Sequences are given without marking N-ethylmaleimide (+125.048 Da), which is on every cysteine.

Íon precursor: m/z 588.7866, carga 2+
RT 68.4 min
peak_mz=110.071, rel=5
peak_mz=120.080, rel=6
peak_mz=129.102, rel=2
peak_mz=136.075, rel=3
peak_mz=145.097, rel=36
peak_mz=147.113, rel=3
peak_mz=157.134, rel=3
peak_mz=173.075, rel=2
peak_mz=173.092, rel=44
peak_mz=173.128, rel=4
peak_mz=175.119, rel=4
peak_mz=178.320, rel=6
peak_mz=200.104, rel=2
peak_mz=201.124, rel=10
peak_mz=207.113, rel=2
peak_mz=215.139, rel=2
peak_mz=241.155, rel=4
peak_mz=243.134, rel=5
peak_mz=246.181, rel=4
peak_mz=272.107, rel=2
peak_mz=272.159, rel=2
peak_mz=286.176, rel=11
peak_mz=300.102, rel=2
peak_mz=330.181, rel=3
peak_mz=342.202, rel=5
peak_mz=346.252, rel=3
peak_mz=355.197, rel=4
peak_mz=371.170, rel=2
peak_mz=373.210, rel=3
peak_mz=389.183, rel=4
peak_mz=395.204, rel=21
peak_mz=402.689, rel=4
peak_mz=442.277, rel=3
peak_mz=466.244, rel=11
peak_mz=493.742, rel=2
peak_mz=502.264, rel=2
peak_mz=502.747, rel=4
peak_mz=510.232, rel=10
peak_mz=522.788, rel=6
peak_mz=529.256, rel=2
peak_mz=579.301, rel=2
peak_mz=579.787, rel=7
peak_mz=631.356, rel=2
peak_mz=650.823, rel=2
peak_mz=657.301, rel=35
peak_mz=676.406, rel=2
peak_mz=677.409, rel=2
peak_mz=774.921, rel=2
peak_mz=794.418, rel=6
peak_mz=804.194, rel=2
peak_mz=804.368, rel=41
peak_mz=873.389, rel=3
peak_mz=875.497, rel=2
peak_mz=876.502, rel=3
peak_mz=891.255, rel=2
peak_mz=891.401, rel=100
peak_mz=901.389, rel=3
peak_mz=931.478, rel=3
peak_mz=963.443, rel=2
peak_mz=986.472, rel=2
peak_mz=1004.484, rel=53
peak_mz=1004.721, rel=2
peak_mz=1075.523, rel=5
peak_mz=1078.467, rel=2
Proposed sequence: TALSFFDGYR
Confidence: very high, 99%
Could also be: none
Mods: none | Intensity explained: 78% | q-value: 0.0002 | Order not shown by the fragments: G8-Y9
Ions assigned:
| m/z | ion |
|---|---|
| 891.401 | y(7) |
| 1004.484 | y(8) |
| 173.092 | b(2) |
| 804.368 | y(6) |
| 145.097 | a(2) |
| 657.301 | y(5) |
| 395.204 | y(3) |
| 286.176 | b(3) |
| 510.232 | y(4) |
| 201.124 | LS internal |
| 579.787 | prec-H2O^2 |
| 120.080 | imm F |
| 1075.523 | y(9) |
| 175.119 | y(1) |
| 402.689 | y(6)^2 |
| 355.197 | b(4)-H2O |
| 173.128 | LS-CO internal |
| 502.747 | y(8)^2 |
| 373.210 | b(4) |
| 136.075 | imm Y |
| 873.389 | y(7)-H2O |
| 493.742 | y(8)-H2O^2 |
| 986.472 | y(8)-H2O |
| 272.159 | ALS internal |
| 529.256 | y(9)-H2O^2 |
| 502.264 | b(5)-H2O |

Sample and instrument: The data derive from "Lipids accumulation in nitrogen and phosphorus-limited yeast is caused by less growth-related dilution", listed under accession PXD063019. Species listed for the study: Yarrowia lipolytica and Rhodotorula toruloides. The enzyme used for digestion was trypsin. Fragmentation: HCD.